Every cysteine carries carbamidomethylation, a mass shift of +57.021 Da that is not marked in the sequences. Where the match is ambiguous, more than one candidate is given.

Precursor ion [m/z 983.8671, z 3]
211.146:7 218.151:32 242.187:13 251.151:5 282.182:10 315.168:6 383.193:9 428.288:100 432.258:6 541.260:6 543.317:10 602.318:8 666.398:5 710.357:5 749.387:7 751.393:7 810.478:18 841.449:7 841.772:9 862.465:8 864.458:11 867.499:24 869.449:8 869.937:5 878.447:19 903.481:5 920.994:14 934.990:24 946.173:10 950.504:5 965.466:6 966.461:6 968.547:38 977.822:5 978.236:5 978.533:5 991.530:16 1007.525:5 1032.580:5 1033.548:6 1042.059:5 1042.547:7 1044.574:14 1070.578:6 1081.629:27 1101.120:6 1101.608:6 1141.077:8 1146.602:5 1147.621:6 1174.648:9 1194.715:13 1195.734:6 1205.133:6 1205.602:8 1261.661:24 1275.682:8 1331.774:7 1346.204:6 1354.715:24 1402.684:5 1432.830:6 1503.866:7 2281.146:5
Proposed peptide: IKGTSDFLGINHYATHLITGPGIDPIAK
Conf.: secure
Modified residues: none | Theoretical neutral mass: 2948.5760 Da | Error: +1.2 ppm | Matched intensity: 78% | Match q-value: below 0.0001 | Source protein: beta-glucosidase (692627, Q86D78) | Protein positions: 318-345 | Protein's organism: Bombyx mori | Observed mass: 2948.579 Da | Residues whose order the peaks leave open: G3-T4, S5-D6, G9-I10, N11-Y13, P21-G22, P25-I26, A27-K28
Matched peaks:
428.288 y4
968.547 y10
218.151 y2
1081.629 y11
1354.715 y26^2
1261.661 b24^2
867.499 y9
934.990 b17^2
878.447 b16^2
810.478 y8
991.530 b18^2
1044.574 y20^2
1194.715 y12
242.187 b2
282.182 b3-NH3
543.317 y5
946.173 y27^3
383.193 internal PGID
1174.648 y22^2
869.449 b16-H2O^2
862.465 b8
602.318 b6
1275.682 y24^2
1503.866 y15
1331.774 y13
749.387 b7
211.146 internal PI
1101.120 y21^2
1033.548 b19-NH3^2
1432.830 y14
1070.578 b20^2
1147.621 b22^2
1346.204 y26-NH3^2
869.937 b16-NH3^2
1042.059 b19^2
251.151 internal HL
903.481 y26^3
1032.580 b10
666.398 y13^2
950.504 y18-H2O^2

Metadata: The sample under study is from Bombyx mori. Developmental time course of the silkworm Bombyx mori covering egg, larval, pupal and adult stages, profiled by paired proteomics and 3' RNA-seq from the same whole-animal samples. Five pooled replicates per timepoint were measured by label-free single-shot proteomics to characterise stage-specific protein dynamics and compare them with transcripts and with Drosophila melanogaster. Conditions of this sample: material: whole animal; time: pupa, day 3 post-pupation; stage: pupa. Proteolysis was carried out with trypsin. Peptides were fragmented with HCD and the spectra were recorded on Orbitrap Exploris 480.